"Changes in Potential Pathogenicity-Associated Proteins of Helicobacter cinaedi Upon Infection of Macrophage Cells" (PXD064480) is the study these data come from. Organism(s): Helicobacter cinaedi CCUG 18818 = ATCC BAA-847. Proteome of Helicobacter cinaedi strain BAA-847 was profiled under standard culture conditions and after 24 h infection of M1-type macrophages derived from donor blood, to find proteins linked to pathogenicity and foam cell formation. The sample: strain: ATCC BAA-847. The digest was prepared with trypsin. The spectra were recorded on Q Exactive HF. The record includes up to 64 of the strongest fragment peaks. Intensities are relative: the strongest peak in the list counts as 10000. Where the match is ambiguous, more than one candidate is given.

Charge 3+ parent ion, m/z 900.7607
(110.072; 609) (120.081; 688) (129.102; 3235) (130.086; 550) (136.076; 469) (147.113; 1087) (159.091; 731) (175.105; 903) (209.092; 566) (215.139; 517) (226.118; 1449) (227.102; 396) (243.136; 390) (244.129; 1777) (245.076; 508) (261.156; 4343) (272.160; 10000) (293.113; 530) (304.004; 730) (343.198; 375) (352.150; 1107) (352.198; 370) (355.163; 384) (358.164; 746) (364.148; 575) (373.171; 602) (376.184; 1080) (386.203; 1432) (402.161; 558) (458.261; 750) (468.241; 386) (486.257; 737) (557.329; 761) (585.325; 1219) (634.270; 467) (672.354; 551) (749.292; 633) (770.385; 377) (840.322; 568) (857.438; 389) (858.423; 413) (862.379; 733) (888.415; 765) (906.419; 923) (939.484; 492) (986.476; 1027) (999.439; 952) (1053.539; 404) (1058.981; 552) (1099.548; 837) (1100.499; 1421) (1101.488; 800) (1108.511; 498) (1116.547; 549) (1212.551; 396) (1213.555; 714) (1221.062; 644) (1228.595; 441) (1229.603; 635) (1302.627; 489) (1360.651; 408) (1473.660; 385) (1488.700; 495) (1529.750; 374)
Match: KDEIVSGQEIEC(+57.02)VITHIDEEN(+0.98)NK (95%); alternatively KDEIVSGQEIEC(+57.02)VITHIDEENN(+0.98)K (5%)
Too few site-determining ions to place the modification firmly.
Formula: C112H182N30O45S
Monoisotopic mass: 2699.2596 Da
Precursor mass error: +0.2 ppm
Explained intensity: 51%
Source protein: Ribosomal protein S1 (rpsA, A0AAI8MLW1)
Observed mass: 2699.260 Da
Residues whose order the peaks leave open: K1-D2, G7-Q8, C12-V13
Labelled peaks (first sequence):
| m/z | ion |
|---|---|
| 147.113 | y1 |
| 261.156 | y2 |
| 376.184 | y3 |
| 634.270 | y5 |
| 749.292 | y6 |
| 862.379 | y7 |
| 999.439 | y8 |
| 1100.499 | y9 |
| 1213.555 | y10 |
| 244.129 | b2 |
| 373.171 | b3 |
| 486.257 | b4 |
| 585.325 | b5 |
| 672.354 | b6 |
| 857.438 | b8 |
| 986.476 | b9 |
| 1099.548 | b10 |
| 1228.595 | b11 |
| 129.102 | y1-H2O |
| 130.086 | y1-NH3 |
| 226.118 | b2-H2O |
| 227.102 | b2-NH3 |
| 355.163 | b3-H2O |
| 468.241 | b4-H2O |
| 458.261 | a4 |
| 557.329 | a5 |
| 352.198 | int(ITH) |
| 358.164 | int(DEI) |
| 402.161 | int(SGQE) |
| 110.072 | imm(H) |
| 1229.603 | b11 isotope |